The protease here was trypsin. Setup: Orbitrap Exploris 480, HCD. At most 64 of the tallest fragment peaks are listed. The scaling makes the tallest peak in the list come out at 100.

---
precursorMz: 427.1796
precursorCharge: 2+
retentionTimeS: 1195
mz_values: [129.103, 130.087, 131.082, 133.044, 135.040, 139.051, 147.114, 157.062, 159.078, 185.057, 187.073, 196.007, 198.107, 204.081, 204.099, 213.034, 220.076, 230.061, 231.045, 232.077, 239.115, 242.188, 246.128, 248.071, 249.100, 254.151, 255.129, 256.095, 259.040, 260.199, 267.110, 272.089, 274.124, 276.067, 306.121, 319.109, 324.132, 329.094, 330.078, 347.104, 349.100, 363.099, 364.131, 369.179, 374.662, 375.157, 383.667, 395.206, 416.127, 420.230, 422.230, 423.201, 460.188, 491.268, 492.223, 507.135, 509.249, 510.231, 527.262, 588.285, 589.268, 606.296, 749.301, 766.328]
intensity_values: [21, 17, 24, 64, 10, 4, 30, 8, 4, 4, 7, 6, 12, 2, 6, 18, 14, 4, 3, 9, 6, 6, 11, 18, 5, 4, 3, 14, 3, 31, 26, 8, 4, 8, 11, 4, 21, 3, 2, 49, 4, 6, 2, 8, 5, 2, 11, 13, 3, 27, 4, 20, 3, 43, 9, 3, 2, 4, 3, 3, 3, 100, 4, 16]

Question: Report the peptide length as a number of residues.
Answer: The peptide is 7 residues long.

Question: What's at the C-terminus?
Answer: Lysine, K.

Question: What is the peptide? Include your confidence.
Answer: SC[Carbamidomethyl]DAC[Carbamidomethyl]LK
How sure: 99%

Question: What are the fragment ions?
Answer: 129.103 [y1-H2O], 130.087 [y1-NH3], 133.044 [immonium C(cam)], 147.114 [y1], 159.078 [int DA-CO], 187.073 [int DA], 204.081 [int AC[Carbamidomethyl]-CO], 220.076 [a2], 230.061 [b2-H2O], 232.077 [int AC[Carbamidomethyl]], 242.188 [y2-H2O], 246.128 [int C[Carbamidomethyl]L-CO], 248.071 [b2], 260.199 [y2], 274.124 [int C[Carbamidomethyl]L], 276.067 [int C[Carbamidomethyl]D], 347.104 [int C[Carbamidomethyl]DA], 363.099 [b3], 374.662 [y6-H2O^2+], 375.157 [y6-NH3^2+], 383.667 [y6^2+], 416.127 [b4-H2O], 420.230 [y3], 460.188 [int DAC[Carbamidomethyl]L], 491.268 [y4], 507.135 [int C[Carbamidomethyl]DAC[Carbamidomethyl]], 588.285 [y5-H2O], 589.268 [y5-NH3], 606.296 [y5], 749.301 [y6-NH3], 766.328 [y6]

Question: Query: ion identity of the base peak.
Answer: m/z 606.296, ion y5, the last 5 residues (DACLK), charge 1+.

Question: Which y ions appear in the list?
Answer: y1, y2, y3, y4, y5 and y6.

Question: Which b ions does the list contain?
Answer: b2 and b3.

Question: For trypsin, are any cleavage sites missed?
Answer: Missed sites: 0.